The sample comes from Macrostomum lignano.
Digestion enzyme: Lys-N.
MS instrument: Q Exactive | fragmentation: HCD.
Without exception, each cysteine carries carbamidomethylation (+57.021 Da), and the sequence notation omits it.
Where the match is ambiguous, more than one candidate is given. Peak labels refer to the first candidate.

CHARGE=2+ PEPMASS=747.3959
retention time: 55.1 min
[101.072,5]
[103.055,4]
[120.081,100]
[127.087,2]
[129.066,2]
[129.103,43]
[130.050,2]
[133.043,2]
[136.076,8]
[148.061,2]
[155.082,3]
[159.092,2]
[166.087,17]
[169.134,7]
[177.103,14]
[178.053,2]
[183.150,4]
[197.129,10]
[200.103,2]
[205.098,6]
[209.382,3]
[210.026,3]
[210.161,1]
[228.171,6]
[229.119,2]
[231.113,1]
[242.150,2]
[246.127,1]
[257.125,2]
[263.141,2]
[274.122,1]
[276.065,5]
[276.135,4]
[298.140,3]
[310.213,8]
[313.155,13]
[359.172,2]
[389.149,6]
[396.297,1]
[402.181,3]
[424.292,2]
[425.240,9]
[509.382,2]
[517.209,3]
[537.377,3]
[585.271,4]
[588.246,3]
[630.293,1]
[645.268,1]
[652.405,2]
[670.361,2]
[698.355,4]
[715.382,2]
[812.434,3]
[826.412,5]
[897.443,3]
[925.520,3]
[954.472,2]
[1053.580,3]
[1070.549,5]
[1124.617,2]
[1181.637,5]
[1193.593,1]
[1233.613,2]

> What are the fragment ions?
101.072: imm. Q, 120.081: imm. F, 129.066: int AG, 133.043: imm. C(cam), 166.087: y1, 169.134: int VP-CO, 177.103: int GF-CO, 197.129: int VP, 200.103: int QA, 205.098: int GF, 210.161: b2-H2O, 228.171: b2, 229.119: int ID, 242.150: int LQ, 246.127: int CL-CO, 257.125: int QAG, 274.122: int CL, 276.065: int DC, 276.135: int AGF, 310.213: int PVI, 313.155: y2, 389.149: int IDC, 396.297: a4, 402.181: int CLQ, 424.292: b4, 425.240: int PVID, 509.382: a5, 517.209: int DCLQ, 537.377: b5, 585.271: int PVIDC, 652.405: b6, 698.355: int PVIDCL, 812.434: b7, 925.520: b8, 1053.580: b9, 1124.617: b10, 1181.637: b11

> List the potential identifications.
#1 KVPVIDCLQAGFF (prob. 0.99)

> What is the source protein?
Large ribosomal subunit protein uL15 (BOX15_Mlig006898g3, A0A267FRJ0), residues 100 to 112 (shared; other genes: 1).

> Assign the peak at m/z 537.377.
m/z 537.377 = b5; the first 5 residues (KVPVI), charge 1+.

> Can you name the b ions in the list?
b2, b4, b5, b6, b7, b8, b9, b10 and b11.

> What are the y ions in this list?
y1 and y2.